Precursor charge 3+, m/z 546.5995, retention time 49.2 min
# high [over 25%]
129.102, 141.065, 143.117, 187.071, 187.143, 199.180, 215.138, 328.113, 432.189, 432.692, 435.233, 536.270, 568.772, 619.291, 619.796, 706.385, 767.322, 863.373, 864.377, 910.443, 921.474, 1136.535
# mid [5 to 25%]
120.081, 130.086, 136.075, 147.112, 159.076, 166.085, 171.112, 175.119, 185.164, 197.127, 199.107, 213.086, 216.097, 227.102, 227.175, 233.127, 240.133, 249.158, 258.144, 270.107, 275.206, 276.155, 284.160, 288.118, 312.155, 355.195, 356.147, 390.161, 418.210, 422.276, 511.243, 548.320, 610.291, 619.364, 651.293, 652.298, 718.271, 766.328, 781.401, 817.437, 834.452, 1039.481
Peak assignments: 147.112 -> y1; 275.206 -> y2; 422.276 -> y3; 781.401 -> y6; 910.443 -> y7; 1039.481 -> y8; 1136.535 -> y9; 568.772 -> y9^2+; 619.291 -> y10^2+; 187.071 -> b2; 288.118 -> b3; 129.102 -> y1-18; 130.086 -> y1-17; 511.243 -> y8-18^2+; 610.291 -> y10-18^2+; 270.107 -> b3-18; 159.076 -> a2; 356.147 -> int. PEE; 120.081 -> imm(F); 619.796 -> y10^2+ isotope
Suggested sequence: ADTLTPEECQQFKK
Certainty: confident, 99%
Modified residues: none | Precursor mass error: -0.0 ppm | Intensity explained: 31% | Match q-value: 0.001 | From protein: Septin-7 (SEPTIN7, Q16181) | Species: Homo sapiens | Precursor neutral mass: 1636.777 Da

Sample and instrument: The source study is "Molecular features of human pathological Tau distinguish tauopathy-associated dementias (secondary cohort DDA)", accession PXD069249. Origin (species): Homo sapiens. Sample conditions: material: brain tissue, Brodmann area 39; extract: sarkosyl-insoluble fraction; clinical group: progressive supranuclear palsy. The peptides come from proteins digested with trypsin. Fragmentation by HCD; spectra measured on Q Exactive HF.